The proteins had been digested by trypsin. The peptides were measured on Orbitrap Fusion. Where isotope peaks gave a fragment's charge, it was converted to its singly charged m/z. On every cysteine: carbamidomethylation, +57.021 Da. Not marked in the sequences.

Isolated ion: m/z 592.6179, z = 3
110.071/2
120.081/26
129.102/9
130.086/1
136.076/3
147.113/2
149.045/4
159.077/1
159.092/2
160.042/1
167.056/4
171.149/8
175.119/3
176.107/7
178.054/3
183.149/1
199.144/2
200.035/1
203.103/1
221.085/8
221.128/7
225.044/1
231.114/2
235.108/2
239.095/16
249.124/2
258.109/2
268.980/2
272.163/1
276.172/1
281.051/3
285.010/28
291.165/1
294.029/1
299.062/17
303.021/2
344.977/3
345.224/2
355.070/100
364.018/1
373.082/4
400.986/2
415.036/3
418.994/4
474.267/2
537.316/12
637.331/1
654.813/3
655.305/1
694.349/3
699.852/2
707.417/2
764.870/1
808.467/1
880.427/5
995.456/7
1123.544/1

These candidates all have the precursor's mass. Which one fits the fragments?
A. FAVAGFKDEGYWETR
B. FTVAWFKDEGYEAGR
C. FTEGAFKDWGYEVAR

FTEGAFKDWGYEVAR, listed as C. b and y ions with a match: 2 for A, 2 for B and 10 for C.

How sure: 0.99
Marked peaks: 175.119 -> y1 +R; 345.224 -> y3 +VA; 474.267 -> y4 +E; 637.331 -> y5 +Y; 694.349 -> y6 +G; 880.427 -> y7 +W; 995.456 -> y8 +D; 1123.544 -> y9 +K; 699.852 -> y12++ +GAF; 249.124 -> b2 +FT; 231.114 -> b2-H2O; 221.128 -> a2; 120.081 -> imm. F; 136.076 -> imm. Y; 159.092 -> imm. W